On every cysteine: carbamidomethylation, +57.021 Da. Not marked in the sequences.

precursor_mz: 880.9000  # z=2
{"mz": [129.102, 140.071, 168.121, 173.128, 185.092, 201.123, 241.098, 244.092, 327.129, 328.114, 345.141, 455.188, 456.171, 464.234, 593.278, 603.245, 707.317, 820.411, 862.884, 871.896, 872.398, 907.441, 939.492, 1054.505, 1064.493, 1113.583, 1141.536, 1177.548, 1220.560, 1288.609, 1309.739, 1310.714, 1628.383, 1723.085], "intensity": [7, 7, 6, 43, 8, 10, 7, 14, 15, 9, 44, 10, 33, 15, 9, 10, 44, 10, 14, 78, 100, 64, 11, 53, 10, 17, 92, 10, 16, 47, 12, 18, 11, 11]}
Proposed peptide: QTDQFSFSINESTEK
Est. probability: 0.98
Modifications: none | Elemental formula: C75H113N19O30 | Error: -2.6 ppm | Protein's organism: Homo sapiens | Measured neutral mass: 1759.785 Da
Labelled peaks: {"129.102": "y(1)-H2O", "173.128": "internal SI-CO", "201.123": "internal SI", "244.092": "internal DQ", "327.129": "b(3)-H2O", "328.114": "b(3)-NH3", "345.141": "b(3)", "455.188": "b(4)-H2O", "456.171": "b(4)-NH3", "464.234": "y(4)", "593.278": "y(5)", "603.245": "b(5)-NH3", "707.317": "y(6)", "820.411": "y(7)", "871.896": "precursor-H2O++", "872.398": "precursor-NH3++", "907.441": "y(8)", "1054.505": "y(9)", "1141.536": "y(10)", "1288.609": "y(11)"}

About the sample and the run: The origin of the sample is Homo sapiens. Digestion of the proteins employed trypsin. Peptides were fragmented with HCD.